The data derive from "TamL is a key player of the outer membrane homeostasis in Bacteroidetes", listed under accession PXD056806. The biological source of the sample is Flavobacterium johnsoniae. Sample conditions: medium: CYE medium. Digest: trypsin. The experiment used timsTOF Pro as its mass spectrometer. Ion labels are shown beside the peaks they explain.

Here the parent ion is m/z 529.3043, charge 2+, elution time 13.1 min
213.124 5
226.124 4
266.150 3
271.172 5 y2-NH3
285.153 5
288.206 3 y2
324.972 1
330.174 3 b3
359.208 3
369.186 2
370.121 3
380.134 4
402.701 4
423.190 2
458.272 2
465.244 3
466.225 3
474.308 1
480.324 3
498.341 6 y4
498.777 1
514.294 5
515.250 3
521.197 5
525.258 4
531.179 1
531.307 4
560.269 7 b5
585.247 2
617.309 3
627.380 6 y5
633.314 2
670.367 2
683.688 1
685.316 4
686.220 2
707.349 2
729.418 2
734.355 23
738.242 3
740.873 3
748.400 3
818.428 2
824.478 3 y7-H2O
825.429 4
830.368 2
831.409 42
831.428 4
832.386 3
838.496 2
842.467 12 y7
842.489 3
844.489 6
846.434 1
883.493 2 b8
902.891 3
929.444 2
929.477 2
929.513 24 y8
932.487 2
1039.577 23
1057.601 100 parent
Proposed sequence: KSNTEPIIR
Match confidence: very strong, 99%
Modifications: none; Precursor error: +1.2 ppm; Backbone bonds with an ion: 7 of 8; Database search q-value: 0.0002; Measured neutral mass: 1056.594 Da; Order not shown by the fragments: P6-I7